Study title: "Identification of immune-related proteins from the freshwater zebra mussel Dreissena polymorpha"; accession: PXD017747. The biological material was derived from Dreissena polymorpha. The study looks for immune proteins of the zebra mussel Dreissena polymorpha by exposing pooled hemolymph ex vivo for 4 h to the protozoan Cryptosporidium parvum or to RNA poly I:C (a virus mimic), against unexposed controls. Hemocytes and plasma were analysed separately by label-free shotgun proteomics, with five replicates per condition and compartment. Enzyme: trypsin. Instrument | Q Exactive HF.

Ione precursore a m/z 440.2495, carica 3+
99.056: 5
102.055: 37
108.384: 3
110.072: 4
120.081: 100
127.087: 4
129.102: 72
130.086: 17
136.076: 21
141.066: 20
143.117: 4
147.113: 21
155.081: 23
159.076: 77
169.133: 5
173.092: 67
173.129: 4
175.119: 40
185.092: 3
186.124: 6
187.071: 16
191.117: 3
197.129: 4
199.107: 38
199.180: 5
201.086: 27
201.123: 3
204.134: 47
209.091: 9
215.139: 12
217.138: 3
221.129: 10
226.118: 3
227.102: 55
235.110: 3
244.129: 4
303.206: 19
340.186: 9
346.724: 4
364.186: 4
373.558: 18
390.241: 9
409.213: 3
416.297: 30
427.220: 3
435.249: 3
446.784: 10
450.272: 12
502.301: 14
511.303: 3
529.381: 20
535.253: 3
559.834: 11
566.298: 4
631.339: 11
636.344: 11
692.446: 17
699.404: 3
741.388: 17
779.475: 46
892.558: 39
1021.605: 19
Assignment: AEPELSYLLKR
How sure: very strong
Not ruled out: none
PTMs: none | Molecular formula: C60H99N15O18 | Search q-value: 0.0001 | From protein: EF-hand domain-containing protein (DPMN_067769, A0A9D3YXX2) | Location: 5-15 | Precursor neutral mass: 1317.727 Da | Residues whose order the peaks leave open: A1-E2, L9-K10
Ion assignments: imm. E at 102.055; imm. Y at 136.076; a2 at 173.092; y1 at 175.119; b2 at 201.086; int. PEL at 340.186; y5^2 at 346.724; int. LSY at 364.186; y9^3 at 373.558; y6^2 at 390.241; y3 at 416.297; int. PELS at 427.220; y7^2 at 446.784; y8-18^2 at 502.301; y8^2 at 511.303; y4 at 529.381; y9^2 at 559.834; y5 at 692.446; y6 at 779.475; y7 at 892.558; y8 at 1021.605